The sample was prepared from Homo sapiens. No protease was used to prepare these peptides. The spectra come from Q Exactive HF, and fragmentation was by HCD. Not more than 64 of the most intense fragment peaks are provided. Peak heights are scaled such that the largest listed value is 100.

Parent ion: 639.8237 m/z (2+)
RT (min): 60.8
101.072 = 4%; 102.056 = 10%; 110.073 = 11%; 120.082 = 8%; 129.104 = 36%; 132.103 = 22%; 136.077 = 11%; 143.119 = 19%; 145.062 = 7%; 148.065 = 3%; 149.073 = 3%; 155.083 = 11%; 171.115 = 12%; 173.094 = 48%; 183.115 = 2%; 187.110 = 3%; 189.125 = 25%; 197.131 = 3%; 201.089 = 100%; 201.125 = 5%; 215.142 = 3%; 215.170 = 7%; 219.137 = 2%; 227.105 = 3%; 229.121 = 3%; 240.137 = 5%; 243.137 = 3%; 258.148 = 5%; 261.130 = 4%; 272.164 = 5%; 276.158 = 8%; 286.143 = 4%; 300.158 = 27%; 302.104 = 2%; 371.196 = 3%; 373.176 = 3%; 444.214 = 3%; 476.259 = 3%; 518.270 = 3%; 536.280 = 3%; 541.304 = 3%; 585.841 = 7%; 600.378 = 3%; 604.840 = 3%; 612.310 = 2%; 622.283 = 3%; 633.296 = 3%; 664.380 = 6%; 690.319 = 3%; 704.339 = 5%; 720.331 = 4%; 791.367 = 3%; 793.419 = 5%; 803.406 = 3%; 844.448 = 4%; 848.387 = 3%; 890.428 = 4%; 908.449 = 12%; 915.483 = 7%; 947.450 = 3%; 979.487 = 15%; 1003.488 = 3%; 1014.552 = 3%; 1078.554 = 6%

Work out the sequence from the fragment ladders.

The precursor at m/z 639.8237, charge 2+, has a neutral mass of 1277.633 Da.

For the y series, read from the C-terminus and start from water plus a proton (19.018):
y1 132.103: +113.085 = L/I
y2 189.125: +57.022 = G
y3 276.158: +87.033 = S
y5 536.280: +260.122 = a gap consistent with L/I + M(+15.99), or P + Y
y6 664.380: +128.100 = K
y7 793.419: +129.039 = E
y8 908.449: +115.030 = D
y9 979.487: +71.038 = A
y10 1078.554: +99.067 = V
MH+ minus the last y ion: 200.09 = a gap consistent with A + E

b series, N-terminal residue first, counted from a proton (1.007):
b2 201.089: +200.082 = a gap consistent with A + E, or C + P
b3 300.158: +99.069 = V
b4 371.196: +71.038 = A
b? 1003.488: +632.292 = residues not identified by this step
Subtracting water and the last b ion from MH+: 257.14 = a gap consistent with E + K, or R + T

Partial sequence: {200.082}VADEK{260.122}SGL. L = Leu or Ile.

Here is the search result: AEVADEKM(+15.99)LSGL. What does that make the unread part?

Gap 200.082 -> AE (200.080)
Gap 260.122 -> M(+15.99)L (260.119)
Calculated mass 1277.617 Da; observed 1277.633 Da.

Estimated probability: 0.99
Peaks accounted for: 102.056 (immonium E), 132.103 (y1+), 145.062 (int(SG)), 171.115 (y2-H2O+), 173.094 (a2+), 183.115 (int(LS-H2O)), 189.125 (y2+), 201.089 (b2+), 201.125 (int(LS)), 229.121 (int(EV)), 258.148 (y3-H2O+), 261.130 (int(M(+15.99)L)), 272.164 (a3+), 276.158 (y3+), 286.143 (int(VAD)), 300.158 (b3+), 371.196 (b4+), 373.176 (int(DEK)), 444.214 (int(ADEK)), 476.259 (int(KM(+15.99)LS)), 518.270 (y5-H2O+), 536.280 (y5+), 600.378 (y6-CH4SO+), 664.380 (y6+), 793.419 (y7+), 844.448 (y8-CH4SO+), 908.449 (y8+), 915.483 (y9-CH4SO+), 979.487 (y9+), 1003.488 (b9+), 1014.552 (y10-CH4SO+), 1078.554 (y10+)